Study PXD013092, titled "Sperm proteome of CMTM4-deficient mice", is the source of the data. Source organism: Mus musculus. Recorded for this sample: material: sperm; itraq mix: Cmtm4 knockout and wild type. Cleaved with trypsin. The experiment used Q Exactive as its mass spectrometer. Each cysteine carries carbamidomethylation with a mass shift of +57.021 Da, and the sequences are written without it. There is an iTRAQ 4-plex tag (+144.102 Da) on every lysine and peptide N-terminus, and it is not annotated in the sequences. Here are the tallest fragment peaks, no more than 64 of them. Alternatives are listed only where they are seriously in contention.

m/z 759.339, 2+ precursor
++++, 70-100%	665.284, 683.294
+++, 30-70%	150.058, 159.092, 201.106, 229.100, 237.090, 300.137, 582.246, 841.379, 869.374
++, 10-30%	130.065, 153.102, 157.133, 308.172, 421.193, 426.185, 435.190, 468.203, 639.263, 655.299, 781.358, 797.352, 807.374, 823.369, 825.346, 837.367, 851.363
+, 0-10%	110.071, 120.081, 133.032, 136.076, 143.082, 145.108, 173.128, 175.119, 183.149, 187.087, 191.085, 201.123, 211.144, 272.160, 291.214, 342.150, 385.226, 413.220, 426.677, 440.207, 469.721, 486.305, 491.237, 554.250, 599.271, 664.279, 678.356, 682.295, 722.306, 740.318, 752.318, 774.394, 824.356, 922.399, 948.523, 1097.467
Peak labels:
mz,ion
150.06,y1 +M
237.09,y2 +S
308.17,b1 +Y
468.20,b2 +C
582.25,b3 +N
683.29,b4 +T
869.37,b5 +W
1097.47,b7 +PM
665.28,b4-H2O
851.36,b5-H2O
440.21,a2
554.25,a3
655.30,a4
841.38,a5
173.13,internal IS-CO
201.11,internal PM-CO
201.12,internal IS
229.10,internal PM
272.16,internal AIS
300.14,internal PMA
413.22,internal PMAI
136.08,immonium Y
159.09,immonium W
145.11,cleaved tag
ID: YCNTWPMAISM (prob. 99%)
Modified residues: only the fixed ones
Chemical formula: C64[13C]3H100N15[15N]O18S3
Monoisotopic mass: 1516.6635 Da
Matched intensity: 68%
Bond coverage: 8 of 10
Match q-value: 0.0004
Source protein: Sorbitol dehydrogenase (Sord, Q64442)
Residues: 300-310
Taxon: Mus musculus
Cleavage: one end was not made by the enzyme